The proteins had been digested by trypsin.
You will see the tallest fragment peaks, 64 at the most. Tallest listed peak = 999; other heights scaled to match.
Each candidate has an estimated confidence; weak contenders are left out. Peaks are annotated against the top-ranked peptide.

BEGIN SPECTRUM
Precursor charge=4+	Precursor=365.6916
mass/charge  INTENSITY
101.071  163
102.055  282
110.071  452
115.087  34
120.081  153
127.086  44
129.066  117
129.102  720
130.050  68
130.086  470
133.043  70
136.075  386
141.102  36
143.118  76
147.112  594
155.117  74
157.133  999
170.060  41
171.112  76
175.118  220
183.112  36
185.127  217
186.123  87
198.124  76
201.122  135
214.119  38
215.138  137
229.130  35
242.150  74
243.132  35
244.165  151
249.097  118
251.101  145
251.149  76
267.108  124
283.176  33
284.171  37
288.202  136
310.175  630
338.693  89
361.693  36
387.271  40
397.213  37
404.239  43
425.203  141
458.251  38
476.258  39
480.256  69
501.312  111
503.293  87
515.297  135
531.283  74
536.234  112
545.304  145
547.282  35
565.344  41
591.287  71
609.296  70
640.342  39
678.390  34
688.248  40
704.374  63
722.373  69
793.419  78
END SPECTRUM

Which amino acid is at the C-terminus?
Residue: lysine (K).

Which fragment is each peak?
[(147.11, "y1 +K"), (310.18, "y2 +Y"), (425.20, "y3 +D"), (185.13, "b2 +AL"), (678.39, "b6"), (793.42, "b7 +D"), (397.21, "b7++"), (129.10, "y1-H2O"), (130.09, "y1-NH3"), (536.23, "y4-H2O"), (157.13, "a2"), (215.14, "int. LE-CO"), (243.13, "int. LE"), (249.10, "int. EH-H2O"), (267.11, "int. EH"), (480.26, "int. HKVD"), (102.06, "Imm-E"), (110.07, "Imm-H"), (136.08, "Imm-Y")]

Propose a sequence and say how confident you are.
ALEHKVDLEDYK
Confidence: 99%
Lower-ranked matches: nothing close